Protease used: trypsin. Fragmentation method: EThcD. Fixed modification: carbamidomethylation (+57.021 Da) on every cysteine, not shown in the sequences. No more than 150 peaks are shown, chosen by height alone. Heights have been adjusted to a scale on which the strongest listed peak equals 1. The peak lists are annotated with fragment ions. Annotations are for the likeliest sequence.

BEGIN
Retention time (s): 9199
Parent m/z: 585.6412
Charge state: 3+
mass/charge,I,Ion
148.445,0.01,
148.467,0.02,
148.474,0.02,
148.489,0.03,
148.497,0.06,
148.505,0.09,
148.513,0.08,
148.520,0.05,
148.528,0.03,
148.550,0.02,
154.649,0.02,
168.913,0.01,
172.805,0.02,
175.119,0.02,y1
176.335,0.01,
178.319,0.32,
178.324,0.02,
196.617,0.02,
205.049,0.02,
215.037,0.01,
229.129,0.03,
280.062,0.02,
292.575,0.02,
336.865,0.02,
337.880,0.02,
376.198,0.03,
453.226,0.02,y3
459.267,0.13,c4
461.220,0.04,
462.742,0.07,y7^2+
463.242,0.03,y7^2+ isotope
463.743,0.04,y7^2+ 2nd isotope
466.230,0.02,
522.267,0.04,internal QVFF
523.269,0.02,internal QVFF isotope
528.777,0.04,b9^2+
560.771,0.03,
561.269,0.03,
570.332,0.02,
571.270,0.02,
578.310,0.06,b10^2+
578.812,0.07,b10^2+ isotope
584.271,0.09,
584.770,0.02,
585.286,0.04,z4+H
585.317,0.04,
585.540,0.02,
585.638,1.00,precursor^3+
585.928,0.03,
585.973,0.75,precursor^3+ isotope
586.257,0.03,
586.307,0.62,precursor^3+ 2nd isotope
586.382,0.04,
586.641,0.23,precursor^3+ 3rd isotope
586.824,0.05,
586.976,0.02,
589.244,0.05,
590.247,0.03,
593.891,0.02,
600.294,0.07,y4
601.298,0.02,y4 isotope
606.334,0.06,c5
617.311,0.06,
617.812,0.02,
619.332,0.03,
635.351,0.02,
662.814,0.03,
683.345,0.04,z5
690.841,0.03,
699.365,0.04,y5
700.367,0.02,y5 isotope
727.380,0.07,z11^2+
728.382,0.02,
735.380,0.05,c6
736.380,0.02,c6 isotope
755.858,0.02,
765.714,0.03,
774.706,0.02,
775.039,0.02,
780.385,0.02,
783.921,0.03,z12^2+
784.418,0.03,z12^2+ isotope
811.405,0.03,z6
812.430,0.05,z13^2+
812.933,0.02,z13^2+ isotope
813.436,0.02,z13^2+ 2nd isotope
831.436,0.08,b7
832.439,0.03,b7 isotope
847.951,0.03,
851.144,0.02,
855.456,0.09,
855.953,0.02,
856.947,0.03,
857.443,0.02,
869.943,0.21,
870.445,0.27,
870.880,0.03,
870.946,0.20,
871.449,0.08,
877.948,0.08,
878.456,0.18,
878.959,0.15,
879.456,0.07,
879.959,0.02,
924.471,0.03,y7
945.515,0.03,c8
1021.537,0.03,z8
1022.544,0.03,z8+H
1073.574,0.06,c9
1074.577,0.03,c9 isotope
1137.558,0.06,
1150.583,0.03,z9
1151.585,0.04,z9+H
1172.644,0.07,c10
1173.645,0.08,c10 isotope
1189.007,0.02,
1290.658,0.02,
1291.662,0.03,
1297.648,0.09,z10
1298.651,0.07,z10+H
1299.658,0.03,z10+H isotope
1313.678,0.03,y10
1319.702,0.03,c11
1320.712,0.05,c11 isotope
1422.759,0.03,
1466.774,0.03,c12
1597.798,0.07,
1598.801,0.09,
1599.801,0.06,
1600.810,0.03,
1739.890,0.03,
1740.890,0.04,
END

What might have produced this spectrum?
DGIRFELPQVFFMR
ID confidence: very strong, 99%